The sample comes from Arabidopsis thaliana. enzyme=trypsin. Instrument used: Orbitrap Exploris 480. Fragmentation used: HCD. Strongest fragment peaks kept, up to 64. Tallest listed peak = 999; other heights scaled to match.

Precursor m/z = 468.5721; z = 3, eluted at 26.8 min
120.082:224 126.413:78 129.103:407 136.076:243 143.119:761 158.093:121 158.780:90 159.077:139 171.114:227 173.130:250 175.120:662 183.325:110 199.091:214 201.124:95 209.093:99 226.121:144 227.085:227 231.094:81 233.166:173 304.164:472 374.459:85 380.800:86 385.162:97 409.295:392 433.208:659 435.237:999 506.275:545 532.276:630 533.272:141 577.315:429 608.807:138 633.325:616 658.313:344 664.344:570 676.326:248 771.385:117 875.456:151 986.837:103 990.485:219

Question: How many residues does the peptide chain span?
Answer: Peptide length = 12 residues.

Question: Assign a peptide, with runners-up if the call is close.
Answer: AVDKDELTVEER
Probability: 0.99

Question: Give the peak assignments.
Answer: 143.119 a2 | 158.093 y1-NH3 | 171.114 b2 | 173.130 int TV-CO | 175.120 y1 | 201.124 int TV | 304.164 y2 | 433.208 y3 | 532.276 y4 | 633.325 y5 | 658.313 b6 | 771.385 b7 | 875.456 y7 | 990.485 y8

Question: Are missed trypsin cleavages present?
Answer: Total missed: 1 (after K4).